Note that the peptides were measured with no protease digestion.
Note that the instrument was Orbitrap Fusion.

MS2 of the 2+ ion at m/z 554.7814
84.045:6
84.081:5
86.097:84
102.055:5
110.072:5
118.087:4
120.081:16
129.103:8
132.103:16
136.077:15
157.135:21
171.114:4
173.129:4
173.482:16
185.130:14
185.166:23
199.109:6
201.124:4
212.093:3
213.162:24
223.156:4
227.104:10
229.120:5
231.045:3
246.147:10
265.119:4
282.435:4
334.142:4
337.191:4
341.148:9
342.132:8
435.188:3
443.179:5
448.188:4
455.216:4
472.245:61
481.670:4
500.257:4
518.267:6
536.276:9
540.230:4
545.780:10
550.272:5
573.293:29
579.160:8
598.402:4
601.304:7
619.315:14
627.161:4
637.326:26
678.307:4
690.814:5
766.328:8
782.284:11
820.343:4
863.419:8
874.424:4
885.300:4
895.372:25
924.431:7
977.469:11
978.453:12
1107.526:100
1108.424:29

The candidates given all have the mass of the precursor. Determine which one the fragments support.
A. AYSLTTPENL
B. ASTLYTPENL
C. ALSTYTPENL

The answer is ALSTYTPENL, option C.

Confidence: secure, 98%
Marked peaks: 84.045 (immonium E-H2O); 86.097 (immonium L/I); 102.055 (immonium E); 132.103 (y(1)); 136.077 (immonium Y); 157.135 (a(2)); 171.114 (int. TP-CO); 173.129 (int. LS-CO); 185.130 (b(2)); 199.109 (int. TP); 201.124 (int. LS); 227.104 (int. PE); 229.120 (y(2)-NH3); 246.147 (y(2)); 265.119 (int. TY); 341.148 (int. PEN); 455.216 (y(4)-NH3); 472.245 (y(4)); 518.267 (b(5)-H2O); 536.276 (b(5)); 545.780 (parent-H2O 2+); 573.293 (y(5)); 619.315 (b(6)-H2O); 637.326 (b(6)); 863.419 (b(8)); 924.431 (y(8)); 977.469 (b(9))